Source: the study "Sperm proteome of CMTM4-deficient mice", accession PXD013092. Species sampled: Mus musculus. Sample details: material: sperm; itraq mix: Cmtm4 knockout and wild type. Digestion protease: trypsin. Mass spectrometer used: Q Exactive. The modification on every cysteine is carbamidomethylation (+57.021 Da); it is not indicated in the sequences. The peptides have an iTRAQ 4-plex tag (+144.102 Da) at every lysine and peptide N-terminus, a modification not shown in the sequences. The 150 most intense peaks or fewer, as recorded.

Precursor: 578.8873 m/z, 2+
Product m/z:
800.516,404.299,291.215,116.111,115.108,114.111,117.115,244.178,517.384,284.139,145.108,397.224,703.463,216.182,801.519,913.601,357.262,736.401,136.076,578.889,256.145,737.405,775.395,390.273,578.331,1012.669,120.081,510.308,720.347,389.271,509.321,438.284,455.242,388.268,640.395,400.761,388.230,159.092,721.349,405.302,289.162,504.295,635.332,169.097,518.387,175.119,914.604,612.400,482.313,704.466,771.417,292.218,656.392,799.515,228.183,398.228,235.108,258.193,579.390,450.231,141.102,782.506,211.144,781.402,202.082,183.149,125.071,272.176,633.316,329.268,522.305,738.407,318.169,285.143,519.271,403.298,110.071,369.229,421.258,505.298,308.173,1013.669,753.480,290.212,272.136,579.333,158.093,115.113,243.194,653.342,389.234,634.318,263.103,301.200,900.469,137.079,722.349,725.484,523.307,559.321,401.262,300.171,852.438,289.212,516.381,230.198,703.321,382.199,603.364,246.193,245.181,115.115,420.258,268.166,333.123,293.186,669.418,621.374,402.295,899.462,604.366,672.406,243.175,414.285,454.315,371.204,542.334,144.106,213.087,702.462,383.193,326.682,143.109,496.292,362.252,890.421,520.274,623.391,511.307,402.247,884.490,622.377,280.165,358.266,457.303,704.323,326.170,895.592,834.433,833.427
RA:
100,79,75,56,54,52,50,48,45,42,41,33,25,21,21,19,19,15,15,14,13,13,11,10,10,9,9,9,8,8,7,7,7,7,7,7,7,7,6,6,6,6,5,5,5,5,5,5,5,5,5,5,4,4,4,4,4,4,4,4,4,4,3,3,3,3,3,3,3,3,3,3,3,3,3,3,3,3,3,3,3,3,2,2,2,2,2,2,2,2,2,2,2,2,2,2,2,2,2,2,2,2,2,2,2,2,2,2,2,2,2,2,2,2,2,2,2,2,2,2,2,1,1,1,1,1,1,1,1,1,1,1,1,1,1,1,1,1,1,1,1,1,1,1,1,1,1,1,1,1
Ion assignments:
114.111 → tag reporter
115.108 → tag reporter
115.113 → tag reporter
115.115 → tag reporter
116.111 → tag reporter
117.115 → tag reporter
145.108 → tag ion
159.092 → imm. W
183.149 → int(LP-CO)
211.144 → int(LP)
216.182 → a1+
244.178 → b1+
245.181 → b1+ isotope
256.145 → int(PW-CO)
272.176 → int(WI-CO)
284.139 → int(PW)
285.143 → int(PW) isotope
291.215 → y1+
292.218 → y1+ isotope
300.171 → int(WI)
329.268 → a2+
357.262 → b2+
358.266 → b2+ isotope
397.224 → int(LPW)
398.228 → int(LPW) isotope
400.761 → y5++
401.262 → y5++ isotope
404.299 → y2+
405.302 → y2+ isotope
454.315 → b3+
457.303 → y6++
510.308 → int(LPWI)
511.307 → int(LPWI) isotope
517.384 → y3+
518.387 → y3+ isotope
578.889 → precursor++
579.390 → precursor++ isotope
612.400 → a4+
640.395 → b4+
703.463 → y4+
704.466 → y4+ isotope
725.484 → a5+
753.480 → b5+
800.516 → y5+
801.519 → y5+ isotope
913.601 → y6+
914.604 → y6+ isotope
Best match: VLPWILK
Reliability: high
Mods: only the fixed ones
Calculated monoisotopic mass: 1155.7623 Da
Mass error: -2.0 ppm
Explained intensity: 72%
Protein match: Ovochymase-2 (Ovch2, Q7M761)
Position in protein: 290-296
Precursor neutral mass: 1155.760 Da
Residues the ladder does not order: none